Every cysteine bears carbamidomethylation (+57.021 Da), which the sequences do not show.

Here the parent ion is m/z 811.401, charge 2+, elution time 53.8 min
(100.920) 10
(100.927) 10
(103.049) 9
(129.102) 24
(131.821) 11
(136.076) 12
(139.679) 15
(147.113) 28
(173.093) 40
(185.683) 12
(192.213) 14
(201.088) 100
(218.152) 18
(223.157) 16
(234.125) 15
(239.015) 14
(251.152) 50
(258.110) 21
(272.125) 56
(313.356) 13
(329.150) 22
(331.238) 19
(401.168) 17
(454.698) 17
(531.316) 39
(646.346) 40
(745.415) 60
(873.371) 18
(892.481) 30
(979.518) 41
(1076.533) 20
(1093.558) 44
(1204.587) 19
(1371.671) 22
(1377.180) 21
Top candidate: AQ[Deamidated]AEQNSFVDAELAK
How sure: very high
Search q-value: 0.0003; Order taken from the database: A1-Q2, A11-E12
Fragment assignments:
| m/z | ion |
|---|---|
| 129.102 | y1-H2O |
| 147.113 | y1 |
| 173.093 | a2 |
| 201.088 | b2 |
| 218.152 | y2 |
| 258.110 | EQ internal |
| 272.125 | b3 |
| 329.150 | AEQ internal |
| 331.238 | y3 |
| 401.168 | b4 |
| 531.316 | y5 |
| 646.346 | y6 |
| 745.415 | y7 |
| 892.481 | y8 |
| 979.518 | y9 |
| 1076.533 | y10-NH3 |
| 1093.558 | y10 |
| 1204.587 | y11-NH3 |

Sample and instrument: Digested with trypsin. Acquisition: HCD on Orbitrap Fusion Lumos.